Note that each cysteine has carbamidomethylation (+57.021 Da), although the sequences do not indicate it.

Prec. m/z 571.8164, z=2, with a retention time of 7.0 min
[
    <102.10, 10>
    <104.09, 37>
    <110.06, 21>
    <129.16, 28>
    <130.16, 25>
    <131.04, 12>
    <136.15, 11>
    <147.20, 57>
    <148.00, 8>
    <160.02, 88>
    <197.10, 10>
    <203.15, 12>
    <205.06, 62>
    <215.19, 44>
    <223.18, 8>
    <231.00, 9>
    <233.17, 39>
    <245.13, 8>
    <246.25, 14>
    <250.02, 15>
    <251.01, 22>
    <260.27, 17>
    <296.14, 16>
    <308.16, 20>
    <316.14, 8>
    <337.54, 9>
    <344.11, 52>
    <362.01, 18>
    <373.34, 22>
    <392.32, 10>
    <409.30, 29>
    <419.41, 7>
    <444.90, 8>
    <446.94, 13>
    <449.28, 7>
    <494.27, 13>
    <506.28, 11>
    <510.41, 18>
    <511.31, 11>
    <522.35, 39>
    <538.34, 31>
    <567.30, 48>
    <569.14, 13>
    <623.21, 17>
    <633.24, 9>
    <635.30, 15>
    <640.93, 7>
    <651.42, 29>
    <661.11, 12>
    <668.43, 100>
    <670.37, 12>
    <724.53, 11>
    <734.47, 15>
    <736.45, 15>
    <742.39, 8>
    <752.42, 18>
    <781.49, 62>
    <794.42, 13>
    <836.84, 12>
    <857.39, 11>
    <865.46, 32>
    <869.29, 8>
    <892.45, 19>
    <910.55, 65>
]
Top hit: MTEITGHLIK (very high, 99%)
Monoisotopic mass: 1141.6165 Da | Bond coverage: 8 of 9 | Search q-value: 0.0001 | Neutral mass: 1141.618 Da
Marked peaks:
m/z 110.06: imm. H
m/z 129.16: y1-H2O
m/z 147.20: y1
m/z 205.06: a2
m/z 215.19: b2-H2O
m/z 233.17: b2
m/z 260.27: y2
m/z 344.11: b3-H2O
m/z 373.34: y3
m/z 510.41: y4
m/z 567.30: y5
m/z 633.24: b6
m/z 651.42: y6-NH3
m/z 668.43: y6
m/z 742.39: a7
m/z 752.42: b7-H2O
m/z 781.49: y7
m/z 865.46: b8-H2O
m/z 910.55: y8

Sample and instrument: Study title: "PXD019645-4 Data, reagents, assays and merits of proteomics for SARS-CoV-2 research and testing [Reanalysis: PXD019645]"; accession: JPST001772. Digestion: trypsin. Instrument for these spectra: Orbitrap Fusion Lumos. Fragment m/z values are accurate only to about 0.5.